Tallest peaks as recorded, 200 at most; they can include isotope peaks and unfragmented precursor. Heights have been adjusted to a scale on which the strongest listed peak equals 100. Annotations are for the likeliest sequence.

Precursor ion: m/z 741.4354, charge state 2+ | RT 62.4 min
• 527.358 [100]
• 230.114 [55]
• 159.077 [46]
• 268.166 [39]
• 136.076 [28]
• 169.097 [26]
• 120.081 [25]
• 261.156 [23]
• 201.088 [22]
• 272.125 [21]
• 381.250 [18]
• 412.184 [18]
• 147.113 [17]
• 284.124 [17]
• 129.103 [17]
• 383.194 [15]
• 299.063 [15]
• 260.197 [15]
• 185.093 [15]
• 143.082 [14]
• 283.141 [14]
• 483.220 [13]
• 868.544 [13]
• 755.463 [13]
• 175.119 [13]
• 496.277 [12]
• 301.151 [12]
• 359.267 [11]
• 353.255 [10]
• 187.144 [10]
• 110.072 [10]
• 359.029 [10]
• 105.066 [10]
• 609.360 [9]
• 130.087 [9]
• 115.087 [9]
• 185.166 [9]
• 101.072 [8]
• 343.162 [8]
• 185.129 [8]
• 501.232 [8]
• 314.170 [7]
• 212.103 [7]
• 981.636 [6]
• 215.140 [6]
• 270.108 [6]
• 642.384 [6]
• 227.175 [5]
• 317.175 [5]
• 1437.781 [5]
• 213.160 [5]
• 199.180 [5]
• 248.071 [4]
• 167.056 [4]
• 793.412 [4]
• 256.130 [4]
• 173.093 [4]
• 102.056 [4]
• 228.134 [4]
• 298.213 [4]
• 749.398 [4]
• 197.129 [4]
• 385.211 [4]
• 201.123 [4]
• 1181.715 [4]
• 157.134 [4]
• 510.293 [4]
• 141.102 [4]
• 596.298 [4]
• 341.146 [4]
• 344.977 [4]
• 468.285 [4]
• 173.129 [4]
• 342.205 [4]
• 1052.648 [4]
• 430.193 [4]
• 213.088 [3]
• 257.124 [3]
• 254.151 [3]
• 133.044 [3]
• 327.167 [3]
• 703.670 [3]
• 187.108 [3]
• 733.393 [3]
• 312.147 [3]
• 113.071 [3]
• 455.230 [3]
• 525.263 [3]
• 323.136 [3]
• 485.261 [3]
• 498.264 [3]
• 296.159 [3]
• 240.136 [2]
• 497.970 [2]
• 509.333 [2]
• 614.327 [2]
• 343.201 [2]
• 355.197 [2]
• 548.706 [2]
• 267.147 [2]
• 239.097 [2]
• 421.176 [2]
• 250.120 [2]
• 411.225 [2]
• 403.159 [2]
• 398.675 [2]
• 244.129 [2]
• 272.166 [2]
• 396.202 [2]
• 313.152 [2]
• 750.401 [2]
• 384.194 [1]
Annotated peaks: 147.113 = y1+, 260.197 = y2+, 359.267 = y3+, 527.358 = y5+, 642.384 = y6+, 755.463 = y7+, 868.544 = y8+, 981.636 = y9+, 1181.715 = y11+, 159.077 = b2+, 230.114 = b3+, 301.151 = b4+, 430.193 = b5+, 501.232 = b6+, 129.103 = y1-H2O+, 130.087 = y1-NH3+, 212.103 = b3-H2O+, 283.141 = b4-H2O+, 412.184 = b5-H2O+, 483.220 = b6-H2O+, 596.298 = b7-H2O+, 268.166 = internal-PAV, 272.125 = internal-AAE, 284.124 = internal-DPA, 296.159 = internal-EAL-H2O, 298.213 = internal-ALL, 314.170 = internal-EAL, 342.205 = internal-LLD, 343.162 = internal-AAAE, 381.250 = internal-PAVI, 383.194 = internal-DPAV, 385.211 = internal-AEAL, 102.056 = imm. E, 384.194 = internal-DPAV isotope
Putative IDs:
  SAAAEALLLDPAVIK	0.99
Modified residues: none; Formula: C67H116N16O21; Calculated monoisotopic mass: 1480.8501 Da; Share of listed intensity explained: 53%; Cleavages seen: 12 of 14; Precursor neutral mass: 1480.856 Da; Residues the ladder does not order: S1-A2, P11-A12

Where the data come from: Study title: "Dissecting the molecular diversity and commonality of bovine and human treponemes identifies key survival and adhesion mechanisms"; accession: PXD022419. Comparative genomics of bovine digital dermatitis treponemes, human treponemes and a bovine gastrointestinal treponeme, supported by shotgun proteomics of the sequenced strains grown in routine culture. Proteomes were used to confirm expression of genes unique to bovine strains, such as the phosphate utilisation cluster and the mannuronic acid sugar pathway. Recorded for this sample: material: cell pellet. Enzyme: trypsin. The measurements were made on Q Exactive.